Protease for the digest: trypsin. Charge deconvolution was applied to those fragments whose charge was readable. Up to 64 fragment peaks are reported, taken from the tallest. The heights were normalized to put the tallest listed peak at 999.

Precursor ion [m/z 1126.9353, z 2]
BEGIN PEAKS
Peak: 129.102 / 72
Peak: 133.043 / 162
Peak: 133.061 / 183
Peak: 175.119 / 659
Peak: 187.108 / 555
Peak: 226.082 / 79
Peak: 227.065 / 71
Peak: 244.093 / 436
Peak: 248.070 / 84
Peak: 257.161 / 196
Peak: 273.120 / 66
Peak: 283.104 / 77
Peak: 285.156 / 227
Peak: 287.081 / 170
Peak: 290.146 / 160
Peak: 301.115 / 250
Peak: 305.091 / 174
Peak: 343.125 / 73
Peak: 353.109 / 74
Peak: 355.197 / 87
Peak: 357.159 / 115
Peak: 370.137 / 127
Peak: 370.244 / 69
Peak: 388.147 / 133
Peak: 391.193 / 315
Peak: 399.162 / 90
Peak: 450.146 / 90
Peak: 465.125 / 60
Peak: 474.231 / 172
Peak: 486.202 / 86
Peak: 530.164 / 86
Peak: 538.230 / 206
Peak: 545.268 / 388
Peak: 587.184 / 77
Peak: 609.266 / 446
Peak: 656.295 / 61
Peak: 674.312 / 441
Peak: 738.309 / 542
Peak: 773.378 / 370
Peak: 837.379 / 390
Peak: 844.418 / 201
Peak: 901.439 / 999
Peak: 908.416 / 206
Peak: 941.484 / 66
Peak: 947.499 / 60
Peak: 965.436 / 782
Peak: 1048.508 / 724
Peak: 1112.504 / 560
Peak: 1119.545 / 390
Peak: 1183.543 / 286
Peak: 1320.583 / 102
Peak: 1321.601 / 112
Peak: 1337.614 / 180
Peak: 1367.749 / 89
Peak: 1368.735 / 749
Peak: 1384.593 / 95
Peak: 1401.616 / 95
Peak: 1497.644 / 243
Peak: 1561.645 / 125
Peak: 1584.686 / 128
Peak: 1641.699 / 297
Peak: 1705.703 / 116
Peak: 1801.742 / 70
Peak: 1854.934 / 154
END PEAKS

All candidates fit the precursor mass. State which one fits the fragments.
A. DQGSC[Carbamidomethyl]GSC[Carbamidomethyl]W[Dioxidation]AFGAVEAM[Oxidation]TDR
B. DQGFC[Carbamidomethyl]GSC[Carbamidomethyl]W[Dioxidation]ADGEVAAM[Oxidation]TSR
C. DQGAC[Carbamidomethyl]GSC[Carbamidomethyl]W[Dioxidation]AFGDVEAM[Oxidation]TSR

A fits best.

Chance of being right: 90%
Ions assigned: [(175.119, "y1"), (290.146, "y2"), (391.193, "y3"), (538.230, "y4"), (609.266, "y5"), (738.309, "y6"), (837.379, "y7"), (908.416, "y8"), (965.436, "y9"), (1112.504, "y10"), (1183.543, "y11"), (1401.616, "y12"), (1561.645, "y13"), (1705.703, "y15"), (244.093, "b2"), (301.115, "b3"), (388.147, "b4"), (474.231, "y4-CH4SO"), (545.268, "y5-CH4SO"), (674.312, "y6-CH4SO"), (773.378, "y7-CH4SO"), (844.418, "y8-CH4SO"), (901.439, "y9-CH4SO"), (1048.508, "y10-CH4SO"), (1119.545, "y11-CH4SO"), (1337.614, "y12-CH4SO"), (1384.593, "y12-NH3"), (1497.644, "y13-CH4SO"), (1584.686, "y14-CH4SO"), (1641.699, "y15-CH4SO"), (226.082, "b2-H2O"), (227.065, "b2-NH3"), (283.104, "b3-H2O"), (370.137, "b4-H2O"), (530.164, "b5-H2O"), (587.184, "b6-H2O"), (273.120, "a3"), (248.070, "SC[Carbamidomethyl] internal"), (287.081, "GSC[Carbamidomethyl]-H2O internal"), (305.091, "GSC[Carbamidomethyl] internal"), (450.146, "C[Carbamidomethyl]W[Dioxidation]A internal"), (465.125, "C[Carbamidomethyl]GSC[Carbamidomethyl] internal"), (133.043, "imm(C(cam))")]